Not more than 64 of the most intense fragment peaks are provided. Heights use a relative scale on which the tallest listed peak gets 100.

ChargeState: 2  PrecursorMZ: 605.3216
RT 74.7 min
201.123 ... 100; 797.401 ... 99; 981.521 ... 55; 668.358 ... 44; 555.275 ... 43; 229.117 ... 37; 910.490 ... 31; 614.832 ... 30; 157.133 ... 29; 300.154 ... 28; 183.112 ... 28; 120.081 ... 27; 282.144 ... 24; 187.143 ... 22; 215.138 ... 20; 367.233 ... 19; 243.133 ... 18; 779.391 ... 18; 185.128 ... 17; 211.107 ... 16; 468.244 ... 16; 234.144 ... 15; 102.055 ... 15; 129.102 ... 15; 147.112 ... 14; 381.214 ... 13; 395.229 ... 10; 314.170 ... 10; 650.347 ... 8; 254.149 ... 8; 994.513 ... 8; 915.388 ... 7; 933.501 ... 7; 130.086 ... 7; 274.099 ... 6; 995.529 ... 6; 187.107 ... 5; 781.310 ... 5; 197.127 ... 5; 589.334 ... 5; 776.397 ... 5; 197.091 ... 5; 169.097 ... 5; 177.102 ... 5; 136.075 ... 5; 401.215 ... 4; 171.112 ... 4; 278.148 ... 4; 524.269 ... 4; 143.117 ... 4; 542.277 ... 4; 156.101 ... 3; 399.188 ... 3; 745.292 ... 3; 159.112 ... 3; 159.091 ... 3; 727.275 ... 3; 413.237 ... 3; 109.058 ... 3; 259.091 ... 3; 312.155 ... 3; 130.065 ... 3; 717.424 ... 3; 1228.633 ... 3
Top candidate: EVAIEISSFSK, 99%
Mass error: -0.2 ppm
Matched intensity: 76%
Backbone bonds with an ion: 9 of 10
Source protein: Aminotransferase class I/classII large domain-containing protein (AXG93_4472s1000, A0A176VK80)
Position in protein: 308-318
Protein's organism: Marchantia polymorpha
Measured neutral mass: 1208.629 Da
Peak assignments: {"147.112": "y1", "234.144": "y2", "381.214": "y3", "468.244": "y4", "555.275": "y5", "668.358": "y6", "797.401": "y7", "910.490": "y8", "981.521": "y9", "229.117": "b2", "300.154": "b3", "413.237": "b4", "542.277": "b5", "129.102": "y1-H2O", "130.086": "y1-NH3", "650.347": "y6-H2O", "779.391": "y7-H2O", "211.107": "b2-H2O", "282.144": "b3-H2O", "395.229": "b4-H2O", "524.269": "b5-H2O", "102.055": "a1", "201.123": "a2", "143.117": "internal VA-CO", "157.133": "internal AI-CO", "171.112": "internal VA", "185.128": "internal AI", "215.138": "internal IE-CO", "243.133": "internal IE", "314.170": "internal AIE", "120.081": "Imm-F"}

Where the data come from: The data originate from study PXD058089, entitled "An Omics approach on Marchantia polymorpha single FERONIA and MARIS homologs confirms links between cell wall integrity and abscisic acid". The biological source of the sample is Marchantia polymorpha. The digesting enzyme was trypsin. Spectra were acquired by HCD fragmentation; the instrument was Q Exactive Plus.